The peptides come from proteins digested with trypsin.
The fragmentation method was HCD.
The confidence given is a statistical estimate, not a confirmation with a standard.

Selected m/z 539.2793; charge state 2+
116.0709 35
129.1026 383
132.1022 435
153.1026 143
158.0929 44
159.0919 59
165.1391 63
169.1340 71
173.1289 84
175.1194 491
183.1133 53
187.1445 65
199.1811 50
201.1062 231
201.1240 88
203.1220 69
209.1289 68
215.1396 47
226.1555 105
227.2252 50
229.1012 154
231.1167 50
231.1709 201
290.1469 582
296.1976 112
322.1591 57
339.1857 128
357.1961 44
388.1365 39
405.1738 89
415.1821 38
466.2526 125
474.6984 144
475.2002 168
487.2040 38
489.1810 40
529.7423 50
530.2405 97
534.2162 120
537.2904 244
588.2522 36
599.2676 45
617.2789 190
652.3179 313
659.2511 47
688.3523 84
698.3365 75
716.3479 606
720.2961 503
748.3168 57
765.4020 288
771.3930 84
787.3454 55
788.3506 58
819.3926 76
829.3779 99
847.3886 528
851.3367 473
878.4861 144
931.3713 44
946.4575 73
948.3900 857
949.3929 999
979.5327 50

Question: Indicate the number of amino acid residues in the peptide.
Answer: 9 residues.

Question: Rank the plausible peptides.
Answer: KTEEEVMVL
Estimated confidence: near certain

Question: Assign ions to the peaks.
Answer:
716.35 b6
847.39 b7
132.10 y1
231.17 y2
617.28 b5
829.38 b7-H2O
688.35 a6
819.39 a7
698.34 b6-H2O
946.46 b8
599.27 b5-H2O
489.18 TEEE internal
388.14 EEE internal
487.20 EEEV internal

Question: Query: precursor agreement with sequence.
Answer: Theoretical m/z 539.2785; mass error +1.6 ppm.

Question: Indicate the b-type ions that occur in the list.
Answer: b5, b6, b7 and b8.

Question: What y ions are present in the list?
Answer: y1 and y2.